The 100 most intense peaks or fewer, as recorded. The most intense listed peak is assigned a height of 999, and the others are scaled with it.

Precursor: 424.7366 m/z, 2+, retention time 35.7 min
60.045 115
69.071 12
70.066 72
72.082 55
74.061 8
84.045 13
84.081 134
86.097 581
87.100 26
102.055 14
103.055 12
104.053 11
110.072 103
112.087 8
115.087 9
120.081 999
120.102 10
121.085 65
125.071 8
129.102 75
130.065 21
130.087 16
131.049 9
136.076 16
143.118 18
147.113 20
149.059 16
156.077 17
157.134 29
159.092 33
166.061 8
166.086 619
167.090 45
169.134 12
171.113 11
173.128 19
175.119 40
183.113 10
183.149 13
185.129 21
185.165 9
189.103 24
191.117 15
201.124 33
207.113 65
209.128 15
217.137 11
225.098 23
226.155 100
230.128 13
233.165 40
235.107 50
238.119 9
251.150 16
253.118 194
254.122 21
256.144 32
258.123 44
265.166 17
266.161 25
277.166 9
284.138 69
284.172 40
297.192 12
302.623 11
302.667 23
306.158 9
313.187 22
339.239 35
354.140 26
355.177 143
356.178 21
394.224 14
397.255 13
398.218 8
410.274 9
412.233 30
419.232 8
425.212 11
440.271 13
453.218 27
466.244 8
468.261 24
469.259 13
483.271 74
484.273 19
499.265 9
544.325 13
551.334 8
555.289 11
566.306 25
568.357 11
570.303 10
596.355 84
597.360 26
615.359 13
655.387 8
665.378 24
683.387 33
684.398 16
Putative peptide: KPWALSF - 95%
Elemental formula: C43H61N9O9
Mass error: -0.7 ppm
Backbone bonds with an ion: 5 of 6
Observed mass: 847.459 Da
Cleavage: one end was not made by the enzyme
Stretches of unproven order: K1-P2
Ion assignments: immonium S = 60.045, immonium P = 70.066, immonium K-NH3 = 84.081, immonium L/I = 86.097, immonium L/I 13C = 87.100, immonium F = 120.081, immonium F 13C = 121.085, internal AL-CO = 157.134, immonium W = 159.092, y1 = 166.086, y1 13C = 167.090, internal LS-CO = 173.128, internal LS-H2O = 183.113, internal AL = 185.129, internal LS = 201.124, b2-NH3 = 209.128, b2 = 226.155, internal WA-CO = 230.128, y2-H2O = 235.107, y2 = 253.118, y2 13C = 254.122, internal PW-CO = 256.144, internal WA = 258.123, internal PW = 284.138, internal PWA = 355.177, internal PWA 13C = 356.178, b3-H2O = 394.224, b3 = 412.233, y4-H2O = 419.232, b4-NH3 = 466.244, internal PWAL = 468.261, b4 = 483.271, b4 13C = 484.273, internal PWALS = 555.289, a5 = 568.357, b5 = 596.355, b5 13C = 597.360, b6-H2O = 665.378, b6 = 683.387

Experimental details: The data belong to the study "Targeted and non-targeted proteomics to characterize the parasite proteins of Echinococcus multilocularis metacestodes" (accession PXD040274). Source organism: Echinococcus multilocularis. Sample details: material: metacestode vesicle tissue; method: nanoLC C18, Q Exactive, data-dependent label-free. The proteins were cleaved with trypsin. Fragmentation technique: HCD.